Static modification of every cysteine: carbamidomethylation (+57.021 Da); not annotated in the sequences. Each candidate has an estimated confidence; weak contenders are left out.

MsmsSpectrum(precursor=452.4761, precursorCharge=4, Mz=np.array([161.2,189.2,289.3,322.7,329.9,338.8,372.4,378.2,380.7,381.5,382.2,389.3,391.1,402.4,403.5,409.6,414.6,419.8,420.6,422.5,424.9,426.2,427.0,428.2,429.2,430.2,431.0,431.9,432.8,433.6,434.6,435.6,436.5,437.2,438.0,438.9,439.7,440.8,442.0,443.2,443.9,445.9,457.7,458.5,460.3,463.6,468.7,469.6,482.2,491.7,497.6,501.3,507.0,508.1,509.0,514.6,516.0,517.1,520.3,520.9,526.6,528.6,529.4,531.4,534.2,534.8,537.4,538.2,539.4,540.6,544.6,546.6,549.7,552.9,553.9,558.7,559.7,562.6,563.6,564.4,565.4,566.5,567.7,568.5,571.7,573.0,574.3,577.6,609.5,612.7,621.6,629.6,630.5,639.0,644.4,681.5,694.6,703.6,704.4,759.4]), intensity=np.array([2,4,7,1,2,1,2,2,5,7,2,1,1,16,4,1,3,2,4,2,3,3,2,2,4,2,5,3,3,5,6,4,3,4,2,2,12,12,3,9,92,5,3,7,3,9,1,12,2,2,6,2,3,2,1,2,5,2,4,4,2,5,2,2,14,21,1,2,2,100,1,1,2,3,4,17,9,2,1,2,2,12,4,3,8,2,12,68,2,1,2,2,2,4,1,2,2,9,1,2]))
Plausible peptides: {"STEKTETEKQNELNR": "99%"}
Mods: none; Chemical formula: C72H123N23O31; Matched intensity: 26%; Bond coverage: 5 of 14
Fragment ions: 402.4 = y3, 531.4 = y4, 566.5 = y9 2+, 540.6 = y13 3+, 574.3 = y14 3+, 189.2 = b2, 703.6 = b12 2+, 469.6 = b12 3+, 403.5 = y3 13C

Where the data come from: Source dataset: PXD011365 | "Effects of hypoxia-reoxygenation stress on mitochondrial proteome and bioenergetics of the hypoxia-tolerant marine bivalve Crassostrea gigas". Sample origin: Magallana gigas. The study asks how hypoxia-reoxygenation stress changes mitochondrial function and the mitochondrial proteome and phosphoproteome of the hypoxia-tolerant Pacific oyster. Gill mitochondria from oysters exposed to normoxia (control), 24 h hypoxia, or hypoxia followed by 1 h reoxygenation were analysed. Total mitochondrial proteome (n=3 per condition) and phosphoprotein-enriched fractions (n=5 per condition) were measured. Recorded for this sample: material: gill mitochondria; extract: phosphoprotein-enriched mitochondrial proteins. Peptides were produced with trypsin as the protease. The fragment scans are low resolution (about ±0.5 m/z).